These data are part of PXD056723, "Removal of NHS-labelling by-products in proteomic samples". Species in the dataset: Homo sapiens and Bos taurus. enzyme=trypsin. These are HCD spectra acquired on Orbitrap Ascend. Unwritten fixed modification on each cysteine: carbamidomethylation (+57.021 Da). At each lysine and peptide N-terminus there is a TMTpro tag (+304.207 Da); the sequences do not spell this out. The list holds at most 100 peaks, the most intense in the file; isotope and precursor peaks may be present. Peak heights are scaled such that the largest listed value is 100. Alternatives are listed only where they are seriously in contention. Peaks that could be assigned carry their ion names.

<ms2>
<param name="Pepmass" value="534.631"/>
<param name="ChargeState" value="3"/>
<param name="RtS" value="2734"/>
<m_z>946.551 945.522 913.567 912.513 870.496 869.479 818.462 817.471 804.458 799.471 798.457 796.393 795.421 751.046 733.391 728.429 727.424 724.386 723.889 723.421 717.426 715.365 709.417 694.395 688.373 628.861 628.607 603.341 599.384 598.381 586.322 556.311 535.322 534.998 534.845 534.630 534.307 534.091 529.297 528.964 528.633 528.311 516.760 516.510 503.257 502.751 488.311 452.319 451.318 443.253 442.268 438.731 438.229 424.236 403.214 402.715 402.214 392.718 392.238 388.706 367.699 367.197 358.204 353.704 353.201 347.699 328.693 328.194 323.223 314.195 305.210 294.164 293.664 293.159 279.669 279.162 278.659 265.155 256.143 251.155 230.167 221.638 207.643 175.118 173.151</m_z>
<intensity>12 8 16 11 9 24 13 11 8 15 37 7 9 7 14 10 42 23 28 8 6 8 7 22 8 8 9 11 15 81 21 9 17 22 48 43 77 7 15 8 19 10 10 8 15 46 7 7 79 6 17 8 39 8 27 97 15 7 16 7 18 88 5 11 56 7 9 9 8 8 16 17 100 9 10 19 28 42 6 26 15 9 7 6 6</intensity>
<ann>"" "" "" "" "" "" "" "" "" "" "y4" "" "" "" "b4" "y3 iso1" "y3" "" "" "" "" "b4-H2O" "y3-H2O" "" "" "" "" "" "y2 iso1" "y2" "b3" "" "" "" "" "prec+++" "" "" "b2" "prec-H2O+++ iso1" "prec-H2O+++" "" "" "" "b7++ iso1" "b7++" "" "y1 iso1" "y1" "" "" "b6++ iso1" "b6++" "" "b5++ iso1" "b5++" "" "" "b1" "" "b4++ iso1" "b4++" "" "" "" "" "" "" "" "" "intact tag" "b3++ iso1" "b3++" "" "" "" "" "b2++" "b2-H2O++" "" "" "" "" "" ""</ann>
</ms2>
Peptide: SHGFAAEFK (99%)
PTMs: only the fixed ones | Formula: C62[13C]14H114N14[15N]4O19 | Backbone bonds with an ion: 8 of 8 | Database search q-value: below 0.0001
Probable second peptide in the scan: HNVQTLDIISR, 3+, precursor 533.97. Ions: 175.118 = y1, 488.311 = y4, 556.311 = b2, 603.341 = y5, 817.471 = y7, 945.522 = y8